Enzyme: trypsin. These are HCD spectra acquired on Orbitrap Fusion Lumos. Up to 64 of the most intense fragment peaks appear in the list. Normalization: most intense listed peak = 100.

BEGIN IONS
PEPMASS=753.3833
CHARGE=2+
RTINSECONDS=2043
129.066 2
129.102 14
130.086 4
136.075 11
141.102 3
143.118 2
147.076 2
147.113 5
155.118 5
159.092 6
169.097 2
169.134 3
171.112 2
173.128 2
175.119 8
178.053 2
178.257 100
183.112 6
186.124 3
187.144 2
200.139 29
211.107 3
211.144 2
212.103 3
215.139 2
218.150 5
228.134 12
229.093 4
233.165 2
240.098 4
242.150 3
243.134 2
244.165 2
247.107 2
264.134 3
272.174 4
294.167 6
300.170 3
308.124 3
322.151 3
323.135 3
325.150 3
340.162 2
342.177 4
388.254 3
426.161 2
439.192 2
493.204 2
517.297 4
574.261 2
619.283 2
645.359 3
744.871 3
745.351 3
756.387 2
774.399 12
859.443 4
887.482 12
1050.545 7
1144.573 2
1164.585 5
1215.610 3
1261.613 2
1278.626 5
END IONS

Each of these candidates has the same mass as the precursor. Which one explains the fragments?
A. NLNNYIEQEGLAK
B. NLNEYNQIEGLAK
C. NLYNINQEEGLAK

A, namely NLNNYIEQEGLAK.

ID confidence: very strong
Annotated peaks:
  129.10 y1-H2O
  130.09 y1-NH3
  136.08 Imm-Y
  147.11 y1
  200.14 a2
  211.11 b2-NH3
  218.15 y2
  228.13 b2
  242.15 GLA internal
  325.15 b3-NH3
  342.18 b3
  388.25 y4
  439.19 b4-NH3
  517.30 y5
  619.28 b5
  645.36 y6
  744.87 parent-NH3²⁺
  756.39 y7-H2O
  774.40 y7
  887.48 y8
  1050.55 y9
  1164.59 y10
  1261.61 y11-NH3
  1278.63 y11